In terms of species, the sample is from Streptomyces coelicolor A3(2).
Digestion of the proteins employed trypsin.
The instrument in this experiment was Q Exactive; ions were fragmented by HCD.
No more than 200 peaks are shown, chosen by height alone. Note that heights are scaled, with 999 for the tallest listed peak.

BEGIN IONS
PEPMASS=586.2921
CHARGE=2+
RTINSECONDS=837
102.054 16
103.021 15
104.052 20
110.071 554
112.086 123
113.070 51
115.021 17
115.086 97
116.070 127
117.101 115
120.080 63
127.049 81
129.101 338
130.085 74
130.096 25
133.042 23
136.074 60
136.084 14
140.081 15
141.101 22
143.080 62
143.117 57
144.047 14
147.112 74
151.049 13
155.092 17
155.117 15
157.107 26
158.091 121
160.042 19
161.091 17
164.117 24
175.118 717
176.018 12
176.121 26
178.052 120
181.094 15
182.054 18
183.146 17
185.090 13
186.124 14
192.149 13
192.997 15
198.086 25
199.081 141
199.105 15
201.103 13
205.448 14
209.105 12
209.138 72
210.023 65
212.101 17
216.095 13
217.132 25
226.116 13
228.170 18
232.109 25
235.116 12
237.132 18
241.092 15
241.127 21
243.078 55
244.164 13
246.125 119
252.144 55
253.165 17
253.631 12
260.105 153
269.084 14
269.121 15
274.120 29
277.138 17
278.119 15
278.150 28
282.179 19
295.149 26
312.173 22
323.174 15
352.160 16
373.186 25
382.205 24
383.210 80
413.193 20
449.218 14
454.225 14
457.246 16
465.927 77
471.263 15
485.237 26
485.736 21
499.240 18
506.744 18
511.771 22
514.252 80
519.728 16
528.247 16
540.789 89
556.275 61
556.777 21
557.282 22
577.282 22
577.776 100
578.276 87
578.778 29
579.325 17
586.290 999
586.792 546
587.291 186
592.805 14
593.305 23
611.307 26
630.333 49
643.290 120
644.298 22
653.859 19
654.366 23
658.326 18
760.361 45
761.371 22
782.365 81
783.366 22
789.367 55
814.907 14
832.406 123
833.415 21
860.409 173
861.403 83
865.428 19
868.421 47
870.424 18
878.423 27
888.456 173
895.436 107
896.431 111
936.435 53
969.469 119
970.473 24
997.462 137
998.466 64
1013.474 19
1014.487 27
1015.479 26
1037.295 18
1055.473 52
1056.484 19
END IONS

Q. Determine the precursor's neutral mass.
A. 1170.570 Da = 2 × (m/z − 1.00728).

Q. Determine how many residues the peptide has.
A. Its length is 9 residues.

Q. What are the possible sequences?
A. VC(+57.02)LREMAHR [secure]

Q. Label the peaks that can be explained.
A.
586.290	precursor++
175.118	y1
110.071	imm H
586.792	precursor++ M+1
587.291	precursor++ M+2
860.409	b7
260.105	b2
997.462	b8
112.086	imm R-NH3
832.406	a7
158.091	y1-NH3
643.290	y5
969.469	a8
895.436	y7-NH3
577.776	precursor-NH3++
578.276	precursor-NH3++ M+1
782.365	y6-NH3
514.252	y4
383.210	y3
998.466	b8 M+1
789.367	b6
1055.473	y8-NH3
630.333	a5
578.778	precursor-NH3++ M+2
157.107	y1-H2O
176.121	y1 M+1
295.149	y2-NH3
373.186	b3
232.109	a2
970.473	a8 M+1
133.042	imm C(cam)
761.371	a6
644.298	y5 M+1
783.366	y6-NH3 M+1
577.282	precursor-H2O++
312.173	y2
833.415	a7 M+1
104.052	imm M
1056.484	y8-NH3 M+1
658.326	b5
499.240	b8++
528.247	y8-NH3++
102.054	imm E

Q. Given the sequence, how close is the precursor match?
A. Against the calculated m/z of 586.2948, the error is -4.6 ppm.

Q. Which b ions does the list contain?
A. b2, b3, b5, b6, b7 and b8.

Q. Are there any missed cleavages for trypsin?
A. 1, on the C-terminal side of R4.

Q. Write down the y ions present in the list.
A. y1, y2, y3, y4 and y5.